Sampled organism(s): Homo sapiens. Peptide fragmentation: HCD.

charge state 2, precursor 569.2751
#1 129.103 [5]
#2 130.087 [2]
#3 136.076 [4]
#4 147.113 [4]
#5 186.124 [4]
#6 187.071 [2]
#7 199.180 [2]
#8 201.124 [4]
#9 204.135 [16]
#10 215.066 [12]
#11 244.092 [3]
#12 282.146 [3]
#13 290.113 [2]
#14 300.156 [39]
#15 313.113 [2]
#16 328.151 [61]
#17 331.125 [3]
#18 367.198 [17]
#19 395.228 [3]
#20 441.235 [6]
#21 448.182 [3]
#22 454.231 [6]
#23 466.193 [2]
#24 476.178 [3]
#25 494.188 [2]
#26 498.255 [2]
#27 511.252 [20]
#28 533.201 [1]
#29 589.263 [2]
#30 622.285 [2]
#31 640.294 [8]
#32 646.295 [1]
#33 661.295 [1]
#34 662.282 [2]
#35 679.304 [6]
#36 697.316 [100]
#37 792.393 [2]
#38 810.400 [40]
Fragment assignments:
147.113,y1
204.135,y2
367.198,y3
454.231,y4
511.252,y5
640.294,y6
697.316,y7
810.400,y8
215.066,b2
328.151,b3
441.235,b4
498.255,b5
129.103,y1-H2O
130.087,y1-NH3
186.124,y2-H2O
622.285,y6-H2O
679.304,y7-H2O
792.393,y8-H2O
187.071,a2
300.156,a3
244.092,int(GEG)
331.125,int(GEGS)
136.076,immonium Y
Top candidate: (+42.01)-GDLLGEGSYGK
How sure: high
Other possibilities: none
Modified residues: acetylation on the N-terminus
Chemical formula: C49H76N12O19
Calculated mass: 1136.5350 Da
Precursor mass error: +0.6 ppm
Matched intensity: 92%
Cleavages seen: 9 of 10
From protein: Serine/threonine-protein kinase STK11 (STK11, Q15831)
Taxon: Homo sapiens
Neutral mass: 1136.536 Da